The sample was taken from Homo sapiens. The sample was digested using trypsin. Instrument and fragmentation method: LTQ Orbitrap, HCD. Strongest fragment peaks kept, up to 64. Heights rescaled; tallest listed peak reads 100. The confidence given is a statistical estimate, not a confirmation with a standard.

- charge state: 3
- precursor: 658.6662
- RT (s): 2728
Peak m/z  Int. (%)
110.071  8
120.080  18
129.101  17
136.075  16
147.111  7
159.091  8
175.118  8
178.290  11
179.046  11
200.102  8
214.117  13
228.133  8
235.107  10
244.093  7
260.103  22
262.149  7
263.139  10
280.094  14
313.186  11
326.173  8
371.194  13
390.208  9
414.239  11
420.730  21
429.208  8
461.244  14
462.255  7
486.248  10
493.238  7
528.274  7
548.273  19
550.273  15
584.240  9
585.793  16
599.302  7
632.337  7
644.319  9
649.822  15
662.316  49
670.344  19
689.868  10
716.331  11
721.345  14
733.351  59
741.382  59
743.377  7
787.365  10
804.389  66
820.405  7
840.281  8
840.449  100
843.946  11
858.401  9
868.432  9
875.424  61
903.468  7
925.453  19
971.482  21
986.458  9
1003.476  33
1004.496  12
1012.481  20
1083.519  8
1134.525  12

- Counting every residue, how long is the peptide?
  Length: 20 residues.

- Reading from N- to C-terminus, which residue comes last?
  R = arginine.

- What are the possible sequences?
  KAQEAAAAVMQAAANSAQSR - 0.99

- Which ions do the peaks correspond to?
  175.118 = y1+ +R, 262.149 = y2+ +S, 390.208 = y3+ +Q, 461.244 = y4+ +A, 548.273 = y5+ +S, 662.316 = y6+ +N, 733.351 = y7+ +A, 804.389 = y8+ +A, 875.424 = y9+ +A, 1003.476 = y10+ +Q, 1134.525 = y11+ +M, 528.274 = b5+, 599.302 = b6+ +A, 670.344 = b7+ +A, 741.382 = b8+ +A, 371.194 = b8++, 840.449 = b9+ +V, 420.730 = b9++, 971.482 = b10+ +M, 486.248 = b10++, 550.273 = b11++ +Q, 585.793 = b12++ +A, 716.331 = y7-NH3+, 787.365 = y8-NH3+, 858.401 = y9-NH3+, 429.208 = y9-H2O++, 986.458 = y10-NH3+, 493.238 = y10-H2O++, 200.102 = int. AQ, 214.117 = int. AAA, 260.103 = int. MQ, 313.186 = int. AAAV

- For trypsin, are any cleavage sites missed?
  The count is 1, after K1.